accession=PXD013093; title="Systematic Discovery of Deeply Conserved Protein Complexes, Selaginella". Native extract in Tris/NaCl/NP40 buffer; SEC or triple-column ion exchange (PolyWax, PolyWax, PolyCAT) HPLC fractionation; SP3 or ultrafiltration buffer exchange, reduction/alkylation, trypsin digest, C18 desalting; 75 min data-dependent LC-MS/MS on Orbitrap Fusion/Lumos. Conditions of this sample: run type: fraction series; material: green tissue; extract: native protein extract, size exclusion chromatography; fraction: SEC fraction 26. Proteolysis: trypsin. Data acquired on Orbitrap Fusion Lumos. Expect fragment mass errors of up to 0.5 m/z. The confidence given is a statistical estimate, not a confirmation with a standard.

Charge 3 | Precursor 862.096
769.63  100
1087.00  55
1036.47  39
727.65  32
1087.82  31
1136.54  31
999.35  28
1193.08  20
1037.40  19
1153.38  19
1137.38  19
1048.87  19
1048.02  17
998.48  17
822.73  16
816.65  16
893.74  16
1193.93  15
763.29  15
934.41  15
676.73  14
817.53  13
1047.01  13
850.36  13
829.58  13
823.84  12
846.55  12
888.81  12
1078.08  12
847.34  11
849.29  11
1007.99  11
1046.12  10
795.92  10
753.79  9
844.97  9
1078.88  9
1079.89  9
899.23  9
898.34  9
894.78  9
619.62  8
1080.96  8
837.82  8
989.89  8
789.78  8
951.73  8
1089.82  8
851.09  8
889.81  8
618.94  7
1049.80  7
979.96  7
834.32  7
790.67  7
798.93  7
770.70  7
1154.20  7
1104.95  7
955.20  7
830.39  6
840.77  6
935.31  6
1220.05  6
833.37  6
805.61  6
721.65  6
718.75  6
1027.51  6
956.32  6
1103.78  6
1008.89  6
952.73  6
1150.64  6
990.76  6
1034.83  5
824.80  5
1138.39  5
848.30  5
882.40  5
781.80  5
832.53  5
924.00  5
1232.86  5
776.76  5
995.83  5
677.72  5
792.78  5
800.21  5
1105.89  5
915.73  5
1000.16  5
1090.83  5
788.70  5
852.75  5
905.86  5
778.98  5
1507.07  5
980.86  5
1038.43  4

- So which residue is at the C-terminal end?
  That is lysine (K).

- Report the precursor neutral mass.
  Mass (neutral) 2583.266 Da, computed as (m/z − 1.00728) × 3.

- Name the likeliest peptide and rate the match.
  - SLLVTGFGYDHDEAWATNISLFK, very high

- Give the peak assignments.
  753.79 [b14^2], 846.55 [b15^2], 893.74 [y8], 894.78 [y8 13C], 934.41 [y16^2], 1036.47 [y18^2], 1046.12 [b19^2], 1087.00 [y19^2], 1150.64 [y10], 1193.08 [y21^2]

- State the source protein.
  Inositol-1-monophosphatase (SELMODRAFT_167524, D8R2X6), residues 220 to 242 (other genes whose proteins hold it: 1).

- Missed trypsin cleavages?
  No missed cleavages.

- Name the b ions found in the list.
  b14, b15 and b19.